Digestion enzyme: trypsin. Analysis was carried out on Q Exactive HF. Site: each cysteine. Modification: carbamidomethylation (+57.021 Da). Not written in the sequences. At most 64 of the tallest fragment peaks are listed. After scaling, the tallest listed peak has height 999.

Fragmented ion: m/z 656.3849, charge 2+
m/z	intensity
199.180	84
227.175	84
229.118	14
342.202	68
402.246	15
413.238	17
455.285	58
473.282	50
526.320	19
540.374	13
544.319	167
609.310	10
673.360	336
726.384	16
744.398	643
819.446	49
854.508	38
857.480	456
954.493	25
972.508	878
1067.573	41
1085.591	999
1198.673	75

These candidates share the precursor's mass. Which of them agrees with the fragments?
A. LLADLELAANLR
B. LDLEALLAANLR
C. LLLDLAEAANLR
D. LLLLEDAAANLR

C, which is LLLDLAEAANLR.

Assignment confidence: 99%
Ions assigned:
* 402.246 = y3
* 473.282 = y4
* 544.319 = y5
* 673.360 = y6
* 744.398 = y7
* 857.480 = y8
* 972.508 = y9
* 1085.591 = y10
* 1198.673 = y11
* 227.175 = b2
* 455.285 = b4
* 726.384 = y7-18
* 954.493 = y9-18
* 1067.573 = y10-18
* 199.180 = a2
* 229.118 = int LD
* 342.202 = int LLD
* 413.238 = int LDLA